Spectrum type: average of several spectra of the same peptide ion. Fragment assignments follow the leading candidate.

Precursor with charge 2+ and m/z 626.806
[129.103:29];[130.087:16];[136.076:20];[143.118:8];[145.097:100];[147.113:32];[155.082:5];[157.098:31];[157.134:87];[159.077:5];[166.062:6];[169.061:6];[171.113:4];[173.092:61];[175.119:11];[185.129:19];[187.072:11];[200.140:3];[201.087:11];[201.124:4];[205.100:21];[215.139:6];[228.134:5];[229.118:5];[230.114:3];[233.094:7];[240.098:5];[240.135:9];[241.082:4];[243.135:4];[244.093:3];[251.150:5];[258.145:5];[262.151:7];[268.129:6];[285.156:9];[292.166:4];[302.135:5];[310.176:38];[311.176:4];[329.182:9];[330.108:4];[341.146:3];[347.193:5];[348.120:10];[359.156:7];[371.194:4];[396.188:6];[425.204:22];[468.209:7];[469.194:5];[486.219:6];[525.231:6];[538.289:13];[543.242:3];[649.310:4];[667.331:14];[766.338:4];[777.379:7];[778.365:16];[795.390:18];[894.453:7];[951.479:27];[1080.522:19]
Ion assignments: {"y1-H2O": 129.10, "y1-NH3": 130.09, "immonium Y": 136.08, "a2": 145.10, "y1": 147.11, "b2-H2O": 155.08, "int. GV": 157.10, "int. EG-CO": 159.08, "int. EG-H2O": 169.06, "b2": 173.09, "int. EG": 187.07, "int. VQ-CO": 200.14, "int. AE": 201.09, "int. ID-CO": 201.12, "int. EI-CO": 215.14, "int. VQ": 228.13, "int. ID": 229.12, "int. EI": 243.14, "int. GVQ": 285.16, "y2-H2O": 292.17, "b3": 302.14, "y2": 310.18, "y2 iso1": 311.18, "b4-H2O": 341.15, "b4": 359.16, "int. QEI": 371.19, "y3": 425.20, "int. QEID": 486.22, "y4": 538.29, "y5": 667.33, "y6-H2O": 777.38, "y6-NH3": 778.37, "y6": 795.39, "y7": 894.45, "y8": 951.48, "y9": 1080.52}
Peptide candidates:
1. TAEGVQEIDYK	secure, 99%
Formula: C54H85N13O21; Calculated monoisotopic mass: 1251.5983 Da; Intensity explained: 68%; Cleavages seen: 9 of 10; Source protein: Small ribosomal subunit protein bS18 (rpsR, P0A7T7); Location: 14-24; Protein's organism: Escherichia coli

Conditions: Sample source (organism): Escherichia coli. Acquired with HCD fragmentation.